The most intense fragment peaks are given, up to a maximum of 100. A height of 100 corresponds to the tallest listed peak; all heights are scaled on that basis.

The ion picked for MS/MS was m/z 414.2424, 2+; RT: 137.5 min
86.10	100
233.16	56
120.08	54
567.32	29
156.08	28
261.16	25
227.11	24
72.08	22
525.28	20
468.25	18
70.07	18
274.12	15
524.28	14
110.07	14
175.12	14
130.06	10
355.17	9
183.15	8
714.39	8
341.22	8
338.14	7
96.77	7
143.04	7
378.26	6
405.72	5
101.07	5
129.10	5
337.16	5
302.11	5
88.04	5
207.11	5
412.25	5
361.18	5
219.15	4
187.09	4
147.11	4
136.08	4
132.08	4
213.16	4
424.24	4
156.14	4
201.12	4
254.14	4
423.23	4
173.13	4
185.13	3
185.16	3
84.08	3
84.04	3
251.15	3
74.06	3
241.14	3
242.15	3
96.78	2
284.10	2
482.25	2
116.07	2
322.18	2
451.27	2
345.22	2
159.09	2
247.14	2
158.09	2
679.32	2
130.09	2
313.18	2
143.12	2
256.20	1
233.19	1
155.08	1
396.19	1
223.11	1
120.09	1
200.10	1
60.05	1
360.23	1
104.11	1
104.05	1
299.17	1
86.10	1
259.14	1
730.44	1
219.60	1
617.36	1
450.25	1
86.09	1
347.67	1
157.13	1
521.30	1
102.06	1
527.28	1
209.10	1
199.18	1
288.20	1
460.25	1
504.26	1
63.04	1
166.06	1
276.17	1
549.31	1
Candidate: LFVLQAH
Chance of being right: 99%
Next best: -
PTMs: none; Theoretical neutral mass: 826.4701 Da; Mass error: +0.1 ppm; Bond coverage: 6 of 6; Observed mass: 826.470 Da
Identified fragments:
- 72.08: immonium V
- 84.04: immonium Q-NH3
- 86.10: immonium L/I
- 101.07: immonium Q
- 110.07: immonium H
- 120.08: immonium F
- 156.08: y1+
- 185.16: int VL-CO
- 200.10: int QA
- 209.10: y2-H2O+
- 213.16: int VL
- 219.15: int FV-CO
- 227.11: y2+
- 233.16: a2+
- 242.15: int LQ
- 247.14: int FV
- 261.16: b2+
- 313.18: int LQA
- 337.16: y3-H2O+
- 338.14: y3-NH3+
- 341.22: int VLQ
- 355.17: y3+
- 360.23: b3+
- 412.25: int VLQA
- 468.25: y4+
- 567.32: y5+
- 714.39: y6+

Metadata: Experimental condition: organism: Synechococcus; treatment: cyanophage infection. Protease: trypsin. For these measurements the instrument was Q Exactive and fragmentation was done by HCD.